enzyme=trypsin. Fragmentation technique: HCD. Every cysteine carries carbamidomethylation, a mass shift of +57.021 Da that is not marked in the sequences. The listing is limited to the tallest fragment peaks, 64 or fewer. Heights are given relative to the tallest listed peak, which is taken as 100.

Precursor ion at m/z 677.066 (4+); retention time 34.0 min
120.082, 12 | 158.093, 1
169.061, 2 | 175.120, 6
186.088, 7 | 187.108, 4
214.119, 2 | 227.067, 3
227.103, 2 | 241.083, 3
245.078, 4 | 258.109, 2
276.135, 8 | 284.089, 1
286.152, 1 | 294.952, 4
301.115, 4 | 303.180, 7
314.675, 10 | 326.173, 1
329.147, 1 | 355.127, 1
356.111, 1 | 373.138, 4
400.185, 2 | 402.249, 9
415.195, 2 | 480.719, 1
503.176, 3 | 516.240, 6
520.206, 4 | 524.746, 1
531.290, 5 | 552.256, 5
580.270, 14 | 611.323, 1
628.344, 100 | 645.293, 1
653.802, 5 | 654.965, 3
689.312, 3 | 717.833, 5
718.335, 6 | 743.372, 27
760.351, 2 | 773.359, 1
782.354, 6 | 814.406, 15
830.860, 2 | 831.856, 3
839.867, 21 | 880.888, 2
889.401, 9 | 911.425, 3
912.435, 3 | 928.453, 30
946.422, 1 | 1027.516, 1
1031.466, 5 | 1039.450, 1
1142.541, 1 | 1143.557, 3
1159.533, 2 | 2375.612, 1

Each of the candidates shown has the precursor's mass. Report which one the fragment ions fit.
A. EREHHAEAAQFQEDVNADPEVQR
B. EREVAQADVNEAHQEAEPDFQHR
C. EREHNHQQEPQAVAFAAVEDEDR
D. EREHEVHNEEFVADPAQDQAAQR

A. A count of matched b and y ions gives 29 for A, 4 for B, 4 for C and 8 for D.

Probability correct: 99%
Assignments: y5 628.344 | y8 928.453 | y6 743.372 | b14(2+) 839.867 | y7 814.406 | b10(2+) 580.270 | imm. F 120.082 | y5(2+) 314.675 | y3 402.249 | b7 889.401 | internal QF 276.135 | y2 303.180 | internal NA 186.088 | b12(2+) 13C 718.335 | b9(2+) 516.240 | b13(2+) 782.354 | y1 175.120 | b11(2+) 653.802 | b12(2+) 717.833 | y4 531.290 | b4 552.256 | b9 1031.466 | internal FQED 520.206 | internal QED 373.138 | internal ED 245.078 | internal NAD 301.115 | internal ED-H2O 227.067 | y8-NH3 13C 912.435 | y8-NH3 911.425 | b5 689.312 | b17(3+) 654.965 | b15-NH3(2+) 880.888 | internal PE 227.103 | internal EAAQ 400.185 | b6 760.351 | b14-H2O(2+) 830.860 | b3 415.195 | b10 1159.533 | internal QE 258.109 | internal VN 214.119 | y5-NH3 611.323 | b11-NH3(2+) 645.293 | y1-NH3 158.093 | internal PEV 326.173 | y9 1027.516 | y10 1142.541 | internal QED-H2O 355.127 | b18(2+) 1039.450 | b8(2+) 480.719 | b16(2+) 946.422 | b2 286.152 | internal DVN 329.147